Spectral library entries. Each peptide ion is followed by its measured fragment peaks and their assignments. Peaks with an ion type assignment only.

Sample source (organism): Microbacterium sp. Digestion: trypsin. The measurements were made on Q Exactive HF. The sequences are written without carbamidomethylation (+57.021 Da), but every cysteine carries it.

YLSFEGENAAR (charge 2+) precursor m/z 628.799
MZ 120.08 intensity 7 ann imm F
MZ 136.08 intensity 100 ann imm Y
MZ 175.12 intensity 8 ann y1
MZ 201.12 intensity 2 ann int. LS
MZ 207.11 intensity 16 ann int. SF-28
MZ 235.11 intensity 7 ann int. SF
MZ 246.16 intensity 2 ann y2
MZ 249.16 intensity 73 ann a2
MZ 257.12 intensity 3 ann int. NAA
MZ 277.12 intensity 2 ann int. FE
MZ 277.15 intensity 23 ann b2
MZ 317.19 intensity 2 ann y3
MZ 346.18 intensity 7 ann b3-18
MZ 414.21 intensity 2 ann y4-17
MZ 431.24 intensity 7 ann y4
MZ 617.30 intensity 26 ann y6
MZ 728.34 intensity 3 ann y7-18
MZ 746.34 intensity 22 ann y7
MZ 893.41 intensity 17 ann y8
MZ 962.43 intensity 3 ann y9-18
MZ 980.44 intensity 70 ann y9
MZ 1093.53 intensity 5 ann y10
Posterior probability: 0.99

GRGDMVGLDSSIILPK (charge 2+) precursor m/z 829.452
MZ 129.10 intensity 26 ann y1-18
MZ 130.09 intensity 9 ann y1-17
MZ 147.11 intensity 25 ann y1
MZ 201.12 intensity 1 ann int. SI
MZ 211.14 intensity 2 ann int. LP
MZ 226.16 intensity 18 ann y2-18
MZ 227.14 intensity 1 ann y2-17
MZ 244.17 intensity 100 ann y2
MZ 357.25 intensity 18 ann y3
MZ 386.18 intensity 6 ann b4
MZ 470.33 intensity 2 ann y4
MZ 616.29 intensity 5 ann b6
MZ 757.49 intensity 2 ann y7
MZ 786.39 intensity 5 ann b8
MZ 901.42 intensity 13 ann b9
MZ 1057.48 intensity 9 ann b11-18
MZ 1075.48 intensity 12 ann b11
MZ 1160.58 intensity 2 ann a12
MZ 1188.57 intensity 26 ann b12
MZ 1273.65 intensity 10 ann a13
MZ 1301.65 intensity 31 ann b13
MZ 1386.74 intensity 22 ann a14
MZ 1414.74 intensity 57 ann b14
Posterior probability: 0.99

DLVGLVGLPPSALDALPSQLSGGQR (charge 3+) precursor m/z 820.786
MZ 171.11 intensity 3 ann int. GL
MZ 175.12 intensity 6 ann y1
MZ 185.09 intensity 4 ann int. PS
MZ 185.13 intensity 4 ann int. AL
MZ 201.12 intensity 19 ann a2
MZ 229.12 intensity 21 ann b2
MZ 270.18 intensity 5 ann int. LVG
MZ 328.19 intensity 6 ann b3
MZ 353.18 intensity 5 ann int. PPSA
MZ 385.21 intensity 19 ann b4
MZ 417.22 intensity 5 ann y4
MZ 466.27 intensity 6 ann int. PPSAL
MZ 498.29 intensity 15 ann b5
MZ 504.26 intensity 11 ann y5
MZ 581.29 intensity 33 ann int. PPSALD
MZ 597.37 intensity 4 ann b6
MZ 617.34 intensity 11 ann y6
MZ 654.38 intensity 6 ann b7
MZ 745.40 intensity 4 ann y7
MZ 767.47 intensity 5 ann b8
MZ 832.42 intensity 4 ann y8
MZ 929.48 intensity 100 ann y9
MZ 1042.57 intensity 4 ann y10
MZ 1113.61 intensity 6 ann y11
MZ 1228.61 intensity 4 ann y12
Posterior probability: 0.99